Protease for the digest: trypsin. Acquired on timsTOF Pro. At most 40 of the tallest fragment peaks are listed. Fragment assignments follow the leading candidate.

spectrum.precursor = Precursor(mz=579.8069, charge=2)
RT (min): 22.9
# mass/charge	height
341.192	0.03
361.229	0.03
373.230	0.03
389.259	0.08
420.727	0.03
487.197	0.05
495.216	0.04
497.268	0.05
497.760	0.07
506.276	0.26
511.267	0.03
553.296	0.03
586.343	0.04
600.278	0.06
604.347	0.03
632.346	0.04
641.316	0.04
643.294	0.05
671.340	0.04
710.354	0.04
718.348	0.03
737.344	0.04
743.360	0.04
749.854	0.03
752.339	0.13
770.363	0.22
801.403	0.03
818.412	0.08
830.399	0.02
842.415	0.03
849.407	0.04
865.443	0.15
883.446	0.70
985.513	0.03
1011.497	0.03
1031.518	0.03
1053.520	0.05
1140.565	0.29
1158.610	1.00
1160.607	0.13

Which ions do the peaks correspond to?
341.192 y3+, 641.316 y5+, 770.363 y6+, 883.446 y7+, 506.276 y8++, 389.259 b3+, 632.346 b5+, 818.412 b6+, 752.339 y6-H2O+, 865.443 y7-H2O+, 497.268 y8-H2O++, 497.760 y8-NH3++, 801.403 b6-NH3+, 604.347 a5+, 1158.610 p+, 487.197 int ENWG, 495.216 int NWGH

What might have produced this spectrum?
FKLENWGHK, confident